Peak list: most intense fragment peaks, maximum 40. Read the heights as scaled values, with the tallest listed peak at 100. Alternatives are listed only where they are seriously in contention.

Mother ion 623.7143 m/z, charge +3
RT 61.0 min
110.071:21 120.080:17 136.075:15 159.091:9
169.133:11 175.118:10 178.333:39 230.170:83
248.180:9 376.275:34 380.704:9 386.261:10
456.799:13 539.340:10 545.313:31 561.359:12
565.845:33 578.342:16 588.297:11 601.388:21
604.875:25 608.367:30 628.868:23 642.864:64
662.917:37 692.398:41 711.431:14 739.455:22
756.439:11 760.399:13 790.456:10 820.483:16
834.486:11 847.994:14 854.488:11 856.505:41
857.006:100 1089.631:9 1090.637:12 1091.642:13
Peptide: [+229.1629]-SIDLK[+229.1629]DK[+72.0211]YK[+229.1629]
Certainty: likely, 75%
Other candidates: none of these, unlikely, 25%
Observed mass: 1868.121 Da
Explained peaks:
mz,ion
230.17,whole tag
662.92,y(6)++
376.28,y(1)
565.85,b(6)++
545.31,b(3)
739.46,y(3)
136.08,immonium Y
711.43,y(7)-H2O++
854.49,y(4)
539.34,y(2)

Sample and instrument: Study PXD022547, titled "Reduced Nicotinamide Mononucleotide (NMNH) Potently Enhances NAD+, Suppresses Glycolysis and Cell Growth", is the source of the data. The sample is from Homo sapiens. Conditions of this sample: material: cultured cells. Protein digestion was performed with trypsin. Which instrument and fragmentation? Orbitrap Fusion Lumos and HCD.